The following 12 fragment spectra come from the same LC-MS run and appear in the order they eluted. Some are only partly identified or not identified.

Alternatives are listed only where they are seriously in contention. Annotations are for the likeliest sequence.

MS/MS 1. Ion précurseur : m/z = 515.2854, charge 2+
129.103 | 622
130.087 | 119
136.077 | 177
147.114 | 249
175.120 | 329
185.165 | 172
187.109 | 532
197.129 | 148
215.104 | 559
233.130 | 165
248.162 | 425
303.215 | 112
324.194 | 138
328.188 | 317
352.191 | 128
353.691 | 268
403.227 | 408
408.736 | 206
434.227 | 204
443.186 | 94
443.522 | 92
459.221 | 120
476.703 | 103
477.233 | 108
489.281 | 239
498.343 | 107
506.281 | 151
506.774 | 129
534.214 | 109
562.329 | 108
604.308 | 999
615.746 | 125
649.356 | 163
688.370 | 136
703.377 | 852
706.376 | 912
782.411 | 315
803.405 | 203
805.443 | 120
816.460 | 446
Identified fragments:
  147.114 y1
  248.162 y2
  434.227 y4
  562.329 y5
  649.356 y6
  706.376 y7
  353.691 y7^2
  805.443 y8
  403.227 y8^2
  324.194 b3
  782.411 b8
  129.103 y1-H2O
  130.087 y1-NH3
  688.370 y7-H2O
  197.129 a2
  506.281 p-H2O^2
  506.774 p-NH3^2
Leading candidate: [Gln->pyro-Glu]-QLVGSKGETK
Estimated probability: 99%
Elemental formula: C44H76N12O16; Cleavages seen: 7 of 9

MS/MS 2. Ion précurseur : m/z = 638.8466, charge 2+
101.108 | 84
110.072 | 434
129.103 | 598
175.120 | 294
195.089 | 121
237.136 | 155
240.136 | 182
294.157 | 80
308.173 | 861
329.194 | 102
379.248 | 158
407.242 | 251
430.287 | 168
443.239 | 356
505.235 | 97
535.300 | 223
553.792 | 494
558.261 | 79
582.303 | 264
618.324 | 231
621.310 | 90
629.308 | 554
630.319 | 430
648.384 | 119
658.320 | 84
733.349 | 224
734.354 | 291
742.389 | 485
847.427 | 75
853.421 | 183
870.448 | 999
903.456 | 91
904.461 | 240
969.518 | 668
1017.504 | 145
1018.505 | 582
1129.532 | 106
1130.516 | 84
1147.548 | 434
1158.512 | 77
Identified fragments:
  175.120 y1
  329.194 y3
  443.239 y4
  558.261 y5
  629.308 y6
  742.389 y7
  870.448 y8
  969.518 y9
  553.792 y10^2
  582.303 y11^2
  308.173 b3
  407.242 b4
  535.300 b5
  648.384 b6
  853.421 y8-NH3
  379.248 a4
  195.089 internal GH
  237.136 internal HV
  294.157 internal GHV
  110.072 Imm-H
Leading candidate: IGHVQIADNPGR
Estimated probability: 99%
Elemental formula: C54H89N19O17; Cleavages seen: 10 of 11

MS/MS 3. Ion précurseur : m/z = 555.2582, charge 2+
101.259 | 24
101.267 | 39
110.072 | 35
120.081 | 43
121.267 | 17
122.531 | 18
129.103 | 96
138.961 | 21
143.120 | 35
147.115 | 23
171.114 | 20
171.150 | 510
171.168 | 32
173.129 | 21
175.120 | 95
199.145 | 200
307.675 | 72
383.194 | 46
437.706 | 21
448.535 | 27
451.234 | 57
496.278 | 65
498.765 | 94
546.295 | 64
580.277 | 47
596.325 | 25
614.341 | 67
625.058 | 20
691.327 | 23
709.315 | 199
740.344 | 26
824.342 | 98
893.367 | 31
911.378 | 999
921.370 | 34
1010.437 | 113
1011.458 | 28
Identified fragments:
  175.120 y1
  451.234 y3
  580.277 y4
  709.315 y5
  824.342 y6
  911.378 y7
  1010.437 y8
  199.145 b2
  893.367 y7-H2O
  383.194 b4-H2O
  171.150 a2
  120.081 Imm-F
Leading candidate: VVSDEEFER
Estimated probability: 90%
Elemental formula: C47H72N12O19; Cleavages seen: 7 of 8

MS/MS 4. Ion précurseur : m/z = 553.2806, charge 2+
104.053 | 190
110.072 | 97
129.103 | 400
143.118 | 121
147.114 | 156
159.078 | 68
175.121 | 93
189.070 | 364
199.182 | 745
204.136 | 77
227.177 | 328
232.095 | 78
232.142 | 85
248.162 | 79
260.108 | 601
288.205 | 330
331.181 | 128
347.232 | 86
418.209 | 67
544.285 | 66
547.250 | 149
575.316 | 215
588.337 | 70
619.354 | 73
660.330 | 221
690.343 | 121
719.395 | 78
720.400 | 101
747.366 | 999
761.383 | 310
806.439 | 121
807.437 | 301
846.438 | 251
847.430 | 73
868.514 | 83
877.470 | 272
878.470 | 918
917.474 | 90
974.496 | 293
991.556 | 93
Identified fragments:
  175.121 y1
  232.142 y2
  418.209 y4
  547.250 y5
  660.330 y6
  761.383 y7
  232.095 b3
Leading candidate: SGSLTLEADGR
Estimated probability: 90%
Elemental formula: C44H76N14O19; Cleavages seen: 7 of 10
Likely co-fragmented peptide: MGAVGDATDIR, charge 2, m/z 553.27; its peaks: b2 189.070, b3 260.108, y2 288.205, y5 575.316, y6 690.343, y7 747.366, y8 846.438, y9 917.474, y10 974.496

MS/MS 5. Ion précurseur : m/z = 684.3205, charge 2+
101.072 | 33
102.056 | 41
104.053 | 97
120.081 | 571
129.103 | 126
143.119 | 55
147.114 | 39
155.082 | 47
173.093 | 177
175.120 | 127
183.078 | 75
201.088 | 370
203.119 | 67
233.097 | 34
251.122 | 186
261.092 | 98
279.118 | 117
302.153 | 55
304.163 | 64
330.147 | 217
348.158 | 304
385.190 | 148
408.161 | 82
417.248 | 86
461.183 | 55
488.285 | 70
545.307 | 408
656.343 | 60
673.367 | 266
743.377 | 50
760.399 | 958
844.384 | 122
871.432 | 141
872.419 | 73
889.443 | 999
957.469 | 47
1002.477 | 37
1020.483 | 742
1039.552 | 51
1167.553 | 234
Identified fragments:
  175.120 y1
  304.163 y2
  417.248 y3
  488.285 y4
  545.307 y5
  673.367 y6
  760.399 y7
  889.443 y8
  1020.483 y9
  1167.553 y10
  201.088 b2
  348.158 b3
  656.343 y6-NH3
  743.377 y7-NH3
  871.432 y8-H2O
  872.419 y8-NH3
  1002.477 y9-H2O
  183.078 b2-H2O
  330.147 b3-H2O
  461.183 b4-H2O
  102.056 a1
  173.093 a2
  233.097 internal ME-CO
  251.122 internal FM-CO
  261.092 internal ME
  279.118 internal FM
  408.161 internal FME
  101.072 Imm-Q
  104.053 Imm-M
  120.081 Imm-F
Leading candidate: EAFMESQGALER
Estimated probability: 99%
Elemental formula: C57H90N16O21S; Cleavages seen: 10 of 11

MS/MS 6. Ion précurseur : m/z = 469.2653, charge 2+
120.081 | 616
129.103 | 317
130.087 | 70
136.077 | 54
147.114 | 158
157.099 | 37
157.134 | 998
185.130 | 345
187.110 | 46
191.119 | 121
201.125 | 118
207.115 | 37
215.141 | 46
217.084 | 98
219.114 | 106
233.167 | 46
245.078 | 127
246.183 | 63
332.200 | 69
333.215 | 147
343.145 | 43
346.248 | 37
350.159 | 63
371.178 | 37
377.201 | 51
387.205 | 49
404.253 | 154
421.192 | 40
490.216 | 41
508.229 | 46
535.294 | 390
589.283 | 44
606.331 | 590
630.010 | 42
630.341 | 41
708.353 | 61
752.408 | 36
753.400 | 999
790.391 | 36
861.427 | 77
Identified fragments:
  147.114 y1
  246.183 y2
  333.215 y3
  404.253 y4
  535.294 y5
  606.331 y6
  753.400 y7
  377.201 y7^2
  185.130 b2
  332.200 b3
  129.103 y1-H2O
  130.087 y1-NH3
  157.134 a2
  187.110 internal SV
  191.119 internal FA-CO
  219.114 internal FA
  421.192 internal FAMA
  120.081 Imm-F
Leading candidate: ALFAMASVK
Estimated probability: 99%
Elemental formula: C43H72N10O11S; Cleavages seen: 7 of 8

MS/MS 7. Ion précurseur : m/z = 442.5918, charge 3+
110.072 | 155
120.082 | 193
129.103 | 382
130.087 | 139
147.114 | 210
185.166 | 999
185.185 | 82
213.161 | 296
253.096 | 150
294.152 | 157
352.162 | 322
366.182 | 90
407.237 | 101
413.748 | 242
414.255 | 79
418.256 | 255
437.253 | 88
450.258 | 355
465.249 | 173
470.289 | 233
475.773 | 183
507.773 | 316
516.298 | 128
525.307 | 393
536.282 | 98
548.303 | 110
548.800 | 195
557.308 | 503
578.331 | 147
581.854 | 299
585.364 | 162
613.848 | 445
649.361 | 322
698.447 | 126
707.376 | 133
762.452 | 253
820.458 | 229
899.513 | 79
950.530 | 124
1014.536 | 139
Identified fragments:
  147.114 y1
  294.152 y2
  407.237 y3
  536.282 y4
  649.361 y5
  762.452 y6
  899.513 y7
  450.258 y7^2
  1014.536 y8
  507.773 y8^2
  557.308 y9^2
  613.848 y10^2
  213.161 b2
  129.103 y1-H2O
  130.087 y1-NH3
  585.364 y5-CH4SO
  698.447 y6-CH4SO
  475.773 y8-CH4SO^2
  525.307 y9-CH4SO^2
  548.303 y9-H2O^2
  548.800 y9-NH3^2
  581.854 y10-CH4SO^2
  185.166 a2
  253.096 internal DH
  366.182 internal DHL
  465.249 internal LVDH
  110.072 Imm-H
Leading candidate: VLVDHLLELM[Oxidation]K
Estimated probability: 99%
Elemental formula: C60H104N14O17S; Cleavages seen: 10 of 10

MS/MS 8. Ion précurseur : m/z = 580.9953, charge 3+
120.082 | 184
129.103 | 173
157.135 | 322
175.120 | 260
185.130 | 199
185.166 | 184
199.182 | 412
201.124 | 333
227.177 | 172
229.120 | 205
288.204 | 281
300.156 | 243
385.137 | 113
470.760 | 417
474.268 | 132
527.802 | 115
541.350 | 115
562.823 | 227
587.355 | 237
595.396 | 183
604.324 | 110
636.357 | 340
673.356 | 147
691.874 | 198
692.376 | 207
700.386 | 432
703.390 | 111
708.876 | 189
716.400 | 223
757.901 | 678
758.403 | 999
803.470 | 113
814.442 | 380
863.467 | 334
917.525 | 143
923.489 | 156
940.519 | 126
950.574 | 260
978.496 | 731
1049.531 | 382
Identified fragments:
  175.120 y1
  940.519 y7
  470.760 y7^2
  562.823 y9^2
  636.357 y10^2
  700.386 y11^2
  757.901 y12^2
  814.442 y13^2
  227.177 b2
  923.489 y7-NH3
  691.874 y11-NH3^2
  199.182 a2
  120.082 Imm-F
  692.376 y11-NH3^2 13C
  758.403 y12^2 13C
Leading candidate: ILDQFAIPHDLFRR
Estimated probability: 99%
Elemental formula: C81H125N23O20; Cleavages seen: 7 of 13

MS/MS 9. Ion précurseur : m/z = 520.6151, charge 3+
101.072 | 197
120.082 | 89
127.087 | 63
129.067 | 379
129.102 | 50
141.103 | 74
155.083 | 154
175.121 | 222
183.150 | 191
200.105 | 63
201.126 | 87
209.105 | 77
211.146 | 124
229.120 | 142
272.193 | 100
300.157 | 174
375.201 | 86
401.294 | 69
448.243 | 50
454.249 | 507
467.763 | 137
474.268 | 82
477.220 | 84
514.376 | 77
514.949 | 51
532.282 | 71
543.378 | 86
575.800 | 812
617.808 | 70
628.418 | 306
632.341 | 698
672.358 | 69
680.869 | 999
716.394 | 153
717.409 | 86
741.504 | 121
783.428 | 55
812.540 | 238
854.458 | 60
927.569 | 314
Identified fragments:
  175.121 y1
  543.378 y4
  272.193 y4^2
  467.763 y7^2
  532.282 y8^2
  575.800 y9^2
  632.341 y10^2
  680.869 y11^2
  454.249 y11^3
  716.394 y12^2
  129.067 b2
  200.105 b3
  672.358 y11-NH3^2
  101.072 a2
  183.150 internal PL-CO
  201.126 internal LS
  211.146 internal PL
  120.082 Imm-F
Leading candidate: GAAPLSEFEDVLRR
Estimated probability: 99%
Elemental formula: C68H110N20O22; Cleavages seen: 8 of 13
Likely co-fragmented peptide: IDALNIIIR, charge 2, m/z 520.83; its peaks: b2 229.120, b3 300.157, y4 514.376, y5 628.418, y6 741.504, y7 812.540, y8 927.569

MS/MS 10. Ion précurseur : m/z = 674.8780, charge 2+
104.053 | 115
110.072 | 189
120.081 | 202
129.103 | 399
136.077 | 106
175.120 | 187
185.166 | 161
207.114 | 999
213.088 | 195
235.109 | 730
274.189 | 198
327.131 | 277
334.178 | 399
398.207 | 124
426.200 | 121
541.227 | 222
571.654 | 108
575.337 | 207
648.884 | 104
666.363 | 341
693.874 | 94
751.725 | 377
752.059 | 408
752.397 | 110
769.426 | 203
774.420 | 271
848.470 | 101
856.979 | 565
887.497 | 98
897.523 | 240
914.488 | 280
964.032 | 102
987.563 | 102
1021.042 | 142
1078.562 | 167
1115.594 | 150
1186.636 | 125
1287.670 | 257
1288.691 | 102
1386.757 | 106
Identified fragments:
  175.120 y1
  575.337 y5
  774.420 b6
  887.497 b7
  666.363 p-NH3^2
  104.053 Imm-M
  120.081 Imm-F
Leading candidate: RILFEDLVMGR
Estimated probability: 90%
Elemental formula: C60H101N17O16S; Cleavages seen: 3 of 10

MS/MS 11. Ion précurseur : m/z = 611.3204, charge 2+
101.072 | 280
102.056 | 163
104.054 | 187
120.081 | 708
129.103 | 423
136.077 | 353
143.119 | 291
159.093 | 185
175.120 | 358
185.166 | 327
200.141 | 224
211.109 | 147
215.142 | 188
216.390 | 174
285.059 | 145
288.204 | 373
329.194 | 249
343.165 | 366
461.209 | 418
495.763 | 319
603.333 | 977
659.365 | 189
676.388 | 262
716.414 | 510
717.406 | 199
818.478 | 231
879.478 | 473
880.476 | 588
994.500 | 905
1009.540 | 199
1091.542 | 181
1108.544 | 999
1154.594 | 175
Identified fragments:
  175.120 y1
  288.204 y2
  603.333 y4
  716.414 y5
  879.478 y6
  994.500 y7
  1108.544 y8
  343.165 b3
  1091.542 y8-NH3
  211.109 b2-NH3
  200.141 a2
  102.056 Imm-E
  136.077 Imm-Y
  159.093 Imm-W
Leading candidate: INDYLWELR
Estimated probability: 99%
Elemental formula: C57H84N14O16; Cleavages seen: 7 of 8

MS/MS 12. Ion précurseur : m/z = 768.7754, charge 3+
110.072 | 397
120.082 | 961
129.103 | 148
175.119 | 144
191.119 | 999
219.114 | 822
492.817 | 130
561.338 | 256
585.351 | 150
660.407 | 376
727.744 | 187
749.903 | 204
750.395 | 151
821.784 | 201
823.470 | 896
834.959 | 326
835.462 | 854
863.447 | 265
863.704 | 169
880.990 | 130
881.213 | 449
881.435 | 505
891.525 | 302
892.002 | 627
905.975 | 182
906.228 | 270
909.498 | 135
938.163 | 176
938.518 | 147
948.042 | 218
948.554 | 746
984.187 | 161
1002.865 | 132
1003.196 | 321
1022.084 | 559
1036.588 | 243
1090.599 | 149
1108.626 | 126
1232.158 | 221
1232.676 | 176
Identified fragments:
  175.119 y1
  561.338 y5
  660.407 y6
  823.470 y7
  1036.588 y9
  1090.599 y10-NH3
Leading candidate: AKTLVAALTQEAANVYVTLTAR
Estimated probability: 60%

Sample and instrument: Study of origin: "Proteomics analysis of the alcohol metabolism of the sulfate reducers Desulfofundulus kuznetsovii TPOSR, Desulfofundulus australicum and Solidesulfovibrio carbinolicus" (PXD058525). Sample details: material: cells; genotype: wild type; treatment: electron donor: methanol; dose: 20 mM; medium: sulfate basal medium with cobalt and vitamin B12; time: mid-exponential phase. Protease used: trypsin. Setup: Orbitrap Exploris 480, HCD.